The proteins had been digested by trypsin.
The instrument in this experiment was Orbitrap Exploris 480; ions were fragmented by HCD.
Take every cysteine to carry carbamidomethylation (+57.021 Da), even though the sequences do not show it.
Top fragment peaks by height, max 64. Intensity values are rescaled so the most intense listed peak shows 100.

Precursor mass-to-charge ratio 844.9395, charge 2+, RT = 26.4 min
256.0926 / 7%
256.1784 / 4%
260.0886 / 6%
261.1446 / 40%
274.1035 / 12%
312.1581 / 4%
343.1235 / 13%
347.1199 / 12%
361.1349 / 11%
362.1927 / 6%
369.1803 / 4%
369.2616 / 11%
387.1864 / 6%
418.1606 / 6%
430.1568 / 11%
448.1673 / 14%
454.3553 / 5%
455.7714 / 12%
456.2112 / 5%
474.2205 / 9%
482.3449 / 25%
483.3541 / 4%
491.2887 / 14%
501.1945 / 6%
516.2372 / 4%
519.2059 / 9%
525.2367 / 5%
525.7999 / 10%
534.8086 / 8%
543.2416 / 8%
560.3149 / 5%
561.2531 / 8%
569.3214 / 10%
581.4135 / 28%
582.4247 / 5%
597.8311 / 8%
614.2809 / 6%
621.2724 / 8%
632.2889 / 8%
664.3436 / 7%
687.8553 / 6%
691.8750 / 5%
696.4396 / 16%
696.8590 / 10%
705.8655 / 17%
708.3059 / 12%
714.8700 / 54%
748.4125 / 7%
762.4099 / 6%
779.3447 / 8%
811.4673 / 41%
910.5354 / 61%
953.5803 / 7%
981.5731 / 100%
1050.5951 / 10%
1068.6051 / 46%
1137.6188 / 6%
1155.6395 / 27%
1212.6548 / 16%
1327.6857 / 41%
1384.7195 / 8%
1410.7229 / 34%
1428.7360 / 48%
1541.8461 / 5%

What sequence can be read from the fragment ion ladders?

From precursor m/z 844.9395 and charge 2+, the neutral mass comes to 1687.864 Da.

y series from the C-terminal end, starting value H2O + H+ (19.018):
y2 261.1446: +242.1268 = a mass that would fit E + L/I, or K + N
y3 362.1927: +101.0481 = T
y? 621.2724: +259.0797 = a mass that would fit C(+57.02) + V, or M + Q
y? 708.3059: +87.0335 = S
y? 779.3447: +71.0388 = A
Step from the final y ion to the whole peptide (MH+): 909.53 = residues left unassigned

From a start of one proton (1.007), the b ions read from the N-terminal end:
b2 256.1784: +255.1711 = a mass that would fit R + V
b3 369.2616: +113.0832 = L/I
b4 482.3449: +113.0833 = L/I
b5 581.4135: +99.0686 = V
b6 696.4396: +115.0261 = D
b7 811.4673: +115.0277 = D
b8 910.5354: +99.0681 = V
b9 981.5731: +71.0377 = A
b10 1068.6051: +87.0320 = S
b11 1155.6395: +87.0344 = S
b12 1212.6548: +57.0153 = G
b13 1327.6857: +115.0309 = D
b14 1428.7360: +101.0503 = T
The gap from the last b ion to the whole peptide (MH+, less water) is 242.13, which corresponds to a mass that would fit E + L/I, or K + N

These singly charged ions give only part of the sequence: [255.1711 Da]LLVDDVASSGDT[242.1268 Da]. L is written for L/I.

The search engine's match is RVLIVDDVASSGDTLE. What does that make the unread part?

RV weighs 255.170, for the gap of 255.1711.
LE weighs 242.127, for the gap of 242.1268.
Whole peptide: calculated 1687.863 Da, measured 1687.864.

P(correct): 99%
Assigned peaks: 261.14: y2, 362.19: y3, 621.27: y6, 708.31: y7, 779.34: y8, 256.18: b2, 369.26: b3, 482.34: b4, 581.41: b5, 696.44: b6, 811.47: b7, 910.54: b8, 455.77: b8^2+, 981.57: b9, 491.29: b9^2+, 1068.61: b10, 534.81: b10^2+, 1155.64: b11, 1212.65: b12, 1327.69: b13, 664.34: b13^2+, 1428.74: b14, 714.87: b14^2+, 1050.60: b10-H2O, 525.80: b10-H2O^2+, 1137.62: b11-H2O, 569.32: b11-H2O^2+, 597.83: b12-H2O^2+, 1410.72: b14-H2O, 705.87: b14-H2O^2+, 762.41: b15-H2O^2+, 953.58: a9, 256.09: int. GDT-H2O, 260.09: int. SGD, 274.10: int. GDT, 347.12: int. SSGD, 361.13: int. SGDT, 387.19: int. GDTL